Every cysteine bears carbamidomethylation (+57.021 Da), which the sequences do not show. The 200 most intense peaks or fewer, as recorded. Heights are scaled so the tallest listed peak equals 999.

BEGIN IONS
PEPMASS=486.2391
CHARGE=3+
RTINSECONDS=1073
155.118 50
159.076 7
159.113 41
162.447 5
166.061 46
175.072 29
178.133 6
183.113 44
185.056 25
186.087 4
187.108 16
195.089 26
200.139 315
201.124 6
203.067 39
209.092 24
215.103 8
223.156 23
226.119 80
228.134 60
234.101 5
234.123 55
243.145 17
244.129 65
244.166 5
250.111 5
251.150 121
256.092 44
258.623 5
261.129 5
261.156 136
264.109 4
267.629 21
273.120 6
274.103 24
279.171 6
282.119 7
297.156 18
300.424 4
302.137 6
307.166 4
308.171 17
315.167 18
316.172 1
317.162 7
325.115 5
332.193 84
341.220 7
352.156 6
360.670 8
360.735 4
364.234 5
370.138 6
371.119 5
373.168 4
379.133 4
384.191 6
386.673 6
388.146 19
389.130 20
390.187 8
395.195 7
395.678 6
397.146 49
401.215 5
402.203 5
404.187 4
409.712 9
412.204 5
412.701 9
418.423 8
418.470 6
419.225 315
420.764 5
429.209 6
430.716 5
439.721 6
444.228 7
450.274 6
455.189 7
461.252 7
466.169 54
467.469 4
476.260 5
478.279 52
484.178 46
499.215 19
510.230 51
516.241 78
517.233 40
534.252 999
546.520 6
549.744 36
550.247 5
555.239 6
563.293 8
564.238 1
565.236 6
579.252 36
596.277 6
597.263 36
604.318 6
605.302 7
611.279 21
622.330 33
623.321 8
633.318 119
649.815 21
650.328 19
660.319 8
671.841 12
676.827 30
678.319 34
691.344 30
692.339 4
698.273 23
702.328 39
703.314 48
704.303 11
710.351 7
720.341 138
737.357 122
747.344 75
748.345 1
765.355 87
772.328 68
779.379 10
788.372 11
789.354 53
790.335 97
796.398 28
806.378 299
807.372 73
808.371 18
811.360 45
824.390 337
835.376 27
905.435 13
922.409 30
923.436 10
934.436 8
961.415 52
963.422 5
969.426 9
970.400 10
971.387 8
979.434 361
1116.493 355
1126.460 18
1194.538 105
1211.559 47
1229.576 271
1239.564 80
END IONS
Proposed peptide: NIIHGSDSVDSANK
Probability correct: 99%
Close rivals: none found
Modifications: none
Protein match: Nucleoside diphosphate kinase (LOC113068434, A0A6P6MKJ0)
Protein positions: 116-129
Order taken from the database: N1-I2, N13-K14
Marked peaks:
m/z 534.252: y5
m/z 979.434: y10
m/z 1116.493: y11
m/z 824.390: b8
m/z 419.225: y4
m/z 200.139: a2
m/z 806.378: b8-H2O
m/z 1229.576: y12
m/z 261.156: y2
m/z 737.357: b7
m/z 251.150: int IH
m/z 633.318: y6
m/z 332.193: y3
m/z 516.241: y5-H2O
m/z 244.129: y2-NH3
m/z 228.134: b2
m/z 961.415: y10-H2O
m/z 478.279: b4
m/z 397.146: int HGSD
m/z 1211.559: y12-H2O
m/z 256.092: int DSA-H2O
m/z 159.113: int SV-CO
m/z 203.067: int SD
m/z 549.744: y11-H2O++
m/z 622.330: b6
m/z 922.409: y9
m/z 175.072: int SD-CO
m/z 796.398: a8
m/z 835.376: y8
m/z 195.089: int HG
m/z 185.056: int SD-H2O
m/z 274.103: int DSA
m/z 223.156: int IH-CO
m/z 267.629: y5++
m/z 388.146: int DSAN
m/z 315.167: y3-NH3
m/z 243.145: y2-H2O
m/z 308.171: int IHG
m/z 187.108: int SV
m/z 412.701: b8++
m/z 215.103: int VD
m/z 360.670: b7-NH3++
m/z 159.076: int SA
m/z 282.119: int HGS
m/z 317.162: y6++
m/z 605.302: b6-NH3
m/z 461.252: b4-NH3
m/z 341.220: b3
m/z 604.318: b6-H2O
m/z 273.120: int SAN
m/z 302.137: int DSV
m/z 402.203: y4-NH3
m/z 401.215: y4-H2O
m/z 258.623: y5-H2O++
m/z 364.234: int IIH
m/z 550.247: y11-H2O++ isotope
m/z 186.087: int AN
m/z 264.109: int HGS-H2O
m/z 404.187: b8-NH3++
m/z 316.172: y3-NH3 isotope

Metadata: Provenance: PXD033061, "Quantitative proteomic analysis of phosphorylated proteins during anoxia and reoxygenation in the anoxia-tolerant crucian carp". The analysed material came from Carassius carassius. The sample: material: brain; extract: phosphopeptides (TiO2 enrichment). Digestion enzyme: trypsin. Run on Q Exactive.